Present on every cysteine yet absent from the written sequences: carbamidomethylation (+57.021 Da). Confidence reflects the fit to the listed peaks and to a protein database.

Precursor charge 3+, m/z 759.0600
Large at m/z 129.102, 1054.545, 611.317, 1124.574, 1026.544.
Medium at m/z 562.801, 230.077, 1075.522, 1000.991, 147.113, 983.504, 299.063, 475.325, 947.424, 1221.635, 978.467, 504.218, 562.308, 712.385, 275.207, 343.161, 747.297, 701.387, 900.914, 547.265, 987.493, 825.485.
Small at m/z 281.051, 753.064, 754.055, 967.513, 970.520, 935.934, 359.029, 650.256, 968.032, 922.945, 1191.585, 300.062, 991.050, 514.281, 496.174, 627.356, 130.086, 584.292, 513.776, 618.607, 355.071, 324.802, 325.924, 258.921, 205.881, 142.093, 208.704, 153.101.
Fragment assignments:
- 147.11: y1
- 275.21: y2
- 475.33: y4
- 1124.57: y10
- 1221.64: y11
- 611.32: y11++
- 230.08: b2
- 343.16: b3
- 627.36: b5
- 983.50: b8
- 1054.55: b9
- 900.91: b16++
- 1000.99: b18++
- 129.10: y1-H2O
- 130.09: y1-NH3
- 701.39: y6-NH3
- 935.93: b17-NH3++
- 753.06: prec-H2O+++
- 504.22: internal-PPGHD
- 650.26: internal-PGHDQD
Proposed peptide: NDLKRPMQAPPGHDQDSLKK (prob. 90%)
Modified residues: none
Explained intensity: 58%
Protein's organism: Homo sapiens
Observed mass: 2274.158 Da
Order taken from the database: N1-D2, K4-R5, P6-Q8, P11-D16, S17-L18

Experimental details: Sampled organism(s): Homo sapiens. Protease: trypsin. Fragmentation technique: HCD.